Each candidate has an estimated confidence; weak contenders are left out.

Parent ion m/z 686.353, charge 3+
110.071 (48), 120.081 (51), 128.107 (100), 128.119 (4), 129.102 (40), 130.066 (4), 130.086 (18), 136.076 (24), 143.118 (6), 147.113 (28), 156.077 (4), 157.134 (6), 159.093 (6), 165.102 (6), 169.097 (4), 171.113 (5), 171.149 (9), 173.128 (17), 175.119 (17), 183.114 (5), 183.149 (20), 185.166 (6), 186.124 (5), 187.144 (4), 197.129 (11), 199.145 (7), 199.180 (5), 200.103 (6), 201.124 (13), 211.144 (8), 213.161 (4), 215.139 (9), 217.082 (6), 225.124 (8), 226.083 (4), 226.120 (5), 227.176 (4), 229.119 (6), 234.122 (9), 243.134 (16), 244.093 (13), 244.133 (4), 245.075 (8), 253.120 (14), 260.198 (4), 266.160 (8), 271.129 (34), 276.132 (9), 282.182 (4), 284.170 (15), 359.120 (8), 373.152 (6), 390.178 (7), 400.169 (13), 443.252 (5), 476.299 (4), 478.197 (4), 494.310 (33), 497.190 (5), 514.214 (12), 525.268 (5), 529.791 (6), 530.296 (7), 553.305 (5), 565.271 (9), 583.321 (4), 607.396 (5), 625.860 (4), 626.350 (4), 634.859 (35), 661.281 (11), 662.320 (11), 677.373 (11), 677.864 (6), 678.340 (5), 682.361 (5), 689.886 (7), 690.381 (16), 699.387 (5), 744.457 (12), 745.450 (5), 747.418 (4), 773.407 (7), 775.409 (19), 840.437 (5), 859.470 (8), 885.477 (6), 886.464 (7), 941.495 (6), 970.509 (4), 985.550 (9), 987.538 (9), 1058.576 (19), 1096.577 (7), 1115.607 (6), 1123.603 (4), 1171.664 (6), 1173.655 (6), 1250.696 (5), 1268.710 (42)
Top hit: (ac)-LDENFQPIAQDHLPLHK
How sure: 85%
Alternatives: another sequence or form (15%)
PTMs: acetylation on the N-terminus
Backbone bonds with an ion: 14 of 16
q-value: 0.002
Species: Homo sapiens
Labelled peaks: imm(H) 110.071; imm(F) 120.081; a(1) 128.107; y(1)-H2O 129.102; y(1)-NH3 130.086; y(1) 147.113; int PI-CO 183.149; int AQ 200.103; int PI 211.144; int DE-CO 217.082; int EN-H2O 226.083; int QP 226.120; a(2) 243.134; int EN 244.093; int DE 245.075; b(2)-H2O 253.120; y(2)-H2O 266.160; b(2) 271.129; int FQ 276.132; int PIA 282.182; y(2) 284.170; int DEN 359.120; int NFQ 390.178; b(3) 400.169; y(4)-H2O 476.299; y(4) 494.310; b(4)-NH3 497.190; b(4) 514.214; int PIAQD 525.268; y(9)^2 529.791; y(9)^2 M+1 530.296; y(5) 607.396; y(11)-H2O^2 625.860; y(11)-NH3^2 626.350; y(11)^2 634.859; b(5) 661.281; y(12)-H2O^2 689.886; y(12)-NH3^2 690.381; y(6) 744.457; y(7) 859.470; y(8)-NH3 970.509; y(8) 987.538; y(9) 1058.576; y(10) 1171.664; y(11)-H2O 1250.696; y(11) 1268.710

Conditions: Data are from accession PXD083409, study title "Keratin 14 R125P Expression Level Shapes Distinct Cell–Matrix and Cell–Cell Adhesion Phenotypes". The specimen is from Homo sapiens. Experimental condition: material: integrin adhesion complexes from keratinocytes; time: 72 h culture; extract: DTBP-crosslinked integrin adhesion complex isolation, in-gel trypsin digestion. Proteins were cut into peptides with trypsin. Note that the instrument was Q Exactive HF.